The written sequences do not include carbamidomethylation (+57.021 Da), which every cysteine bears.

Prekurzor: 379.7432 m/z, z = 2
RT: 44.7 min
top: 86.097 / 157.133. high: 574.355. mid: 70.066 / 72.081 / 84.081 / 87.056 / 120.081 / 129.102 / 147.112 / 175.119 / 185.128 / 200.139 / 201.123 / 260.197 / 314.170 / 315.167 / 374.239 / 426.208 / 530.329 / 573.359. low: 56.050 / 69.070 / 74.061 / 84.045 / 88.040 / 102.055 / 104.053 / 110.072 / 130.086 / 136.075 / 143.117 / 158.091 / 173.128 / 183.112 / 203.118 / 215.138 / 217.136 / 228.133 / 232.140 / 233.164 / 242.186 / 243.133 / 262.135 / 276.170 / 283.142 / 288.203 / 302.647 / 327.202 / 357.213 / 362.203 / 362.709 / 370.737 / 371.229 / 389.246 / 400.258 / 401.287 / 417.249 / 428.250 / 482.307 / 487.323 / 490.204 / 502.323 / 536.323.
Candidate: AISLNLK
Match probability: 90%
Close rivals: ALSLNIK (confidence 5%)
Formula: C34H63N9O10 | Cleavages seen: 5 of 6 | Stretches of unproven order: A1-I2
Fragment assignments (best match): {"147.11": "y1", "260.20": "y2", "374.24": "y3", "487.32": "y4", "574.36": "y5", "185.13": "b2", "129.10": "y1-H2O", "130.09": "y1-NH3", "242.19": "y2-H2O", "357.21": "y3-NH3", "157.13": "a2", "370.74": "precursor-H2O++", "371.23": "precursor-NH3++", "173.13": "internal IS-CO", "183.11": "internal IS-H2O", "200.14": "internal LN-CO", "201.12": "internal IS", "228.13": "internal LN", "315.17": "internal SLN", "428.25": "internal ISLN", "84.08": "imm(K-NH3)", "86.10": "imm(L/I)", "87.06": "imm(N)"}

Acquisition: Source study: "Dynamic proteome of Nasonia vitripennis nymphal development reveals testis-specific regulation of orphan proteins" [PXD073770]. The sample was obtained from Nasonia vitripennis. Digestion enzyme: trypsin. Spectrometer: Q Exactive HF.